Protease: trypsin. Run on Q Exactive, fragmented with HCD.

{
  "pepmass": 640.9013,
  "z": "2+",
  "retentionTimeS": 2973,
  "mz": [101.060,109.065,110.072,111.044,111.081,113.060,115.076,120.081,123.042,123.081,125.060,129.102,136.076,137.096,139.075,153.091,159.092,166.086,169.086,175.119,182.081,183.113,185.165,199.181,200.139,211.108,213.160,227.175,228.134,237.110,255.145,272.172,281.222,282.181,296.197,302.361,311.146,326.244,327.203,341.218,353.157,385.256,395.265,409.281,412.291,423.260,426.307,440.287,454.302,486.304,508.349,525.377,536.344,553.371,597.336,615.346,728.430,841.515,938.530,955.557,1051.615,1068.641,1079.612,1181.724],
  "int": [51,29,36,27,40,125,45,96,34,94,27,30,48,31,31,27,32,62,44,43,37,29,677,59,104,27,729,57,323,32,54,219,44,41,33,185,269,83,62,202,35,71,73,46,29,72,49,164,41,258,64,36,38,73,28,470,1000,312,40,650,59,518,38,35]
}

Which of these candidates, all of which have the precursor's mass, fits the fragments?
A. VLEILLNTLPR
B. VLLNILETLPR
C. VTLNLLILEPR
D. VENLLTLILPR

Selected: B, VLLNILETLPR.

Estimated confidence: 99%
Labelled peaks: 175.119 [y(1)+] | 185.165 [a(2)+] | 199.181 [internal-LL-CO] | 200.139 [internal-LN-CO] | 213.160 [b(2)+] | 227.175 [internal-LL] | 228.134 [internal-LN] | 255.145 [y(2)-NH3+] | 272.172 [y(2)+] | 326.244 [b(3)+] | 341.218 [internal-LLN] | 385.256 [y(3)+] | 412.291 [a(4)+] | 423.260 [b(4)-NH3+] | 440.287 [b(4)+] | 454.302 [internal-LLNI] | 486.304 [y(4)+] | 525.377 [a(5)+] | 536.344 [b(5)-NH3+] | 553.371 [b(5)+] | 597.336 [y(5)-H2O+] | 615.346 [y(5)+] | 728.430 [y(6)+] | 841.515 [y(7)+] | 938.530 [y(8)-NH3+] | 955.557 [y(8)+] | 1051.615 [y(9)-NH3+] | 1068.641 [y(9)+] | 1181.724 [y(10)+]